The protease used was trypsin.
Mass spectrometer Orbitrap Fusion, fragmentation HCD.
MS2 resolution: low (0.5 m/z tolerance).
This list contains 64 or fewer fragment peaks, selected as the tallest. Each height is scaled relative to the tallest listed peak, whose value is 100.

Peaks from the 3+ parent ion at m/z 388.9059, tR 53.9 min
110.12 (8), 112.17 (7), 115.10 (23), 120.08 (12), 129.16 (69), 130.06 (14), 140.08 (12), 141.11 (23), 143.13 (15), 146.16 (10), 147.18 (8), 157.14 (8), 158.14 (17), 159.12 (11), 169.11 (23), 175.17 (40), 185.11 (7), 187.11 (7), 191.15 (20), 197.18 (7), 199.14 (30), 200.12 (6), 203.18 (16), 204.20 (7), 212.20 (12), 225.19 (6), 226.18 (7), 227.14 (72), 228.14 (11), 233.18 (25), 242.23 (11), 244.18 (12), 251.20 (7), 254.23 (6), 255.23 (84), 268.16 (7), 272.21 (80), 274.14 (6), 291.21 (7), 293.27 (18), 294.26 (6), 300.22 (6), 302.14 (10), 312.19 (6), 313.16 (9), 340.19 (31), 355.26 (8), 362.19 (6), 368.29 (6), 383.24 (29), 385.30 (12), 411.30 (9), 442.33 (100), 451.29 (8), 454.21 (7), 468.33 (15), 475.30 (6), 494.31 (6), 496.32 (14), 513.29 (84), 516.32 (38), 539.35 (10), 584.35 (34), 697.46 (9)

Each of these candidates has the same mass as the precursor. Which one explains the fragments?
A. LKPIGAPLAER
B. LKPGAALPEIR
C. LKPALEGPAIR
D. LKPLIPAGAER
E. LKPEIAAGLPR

Best fit: E
Ion matches (b and y): 6 for A, 3 for B, 4 for C, 4 for D and 11 for E.

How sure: 0.99
Ion assignments: 442.33 y4, 255.23 y2-NH3, 513.29 y5, 272.21 y2, 175.17 y1, 584.35 y6, 383.24 parent-H2O 3+, 158.14 y1-NH3, 468.33 b4, 385.30 y3, 242.23 b2, 697.46 y7, 157.14 y1-H2O, 451.29 b4-NH3, 291.21 b5 2+, 254.23 y2-H2O, 362.19 b7 2+, 225.19 b2-NH3, 368.29 y3-NH3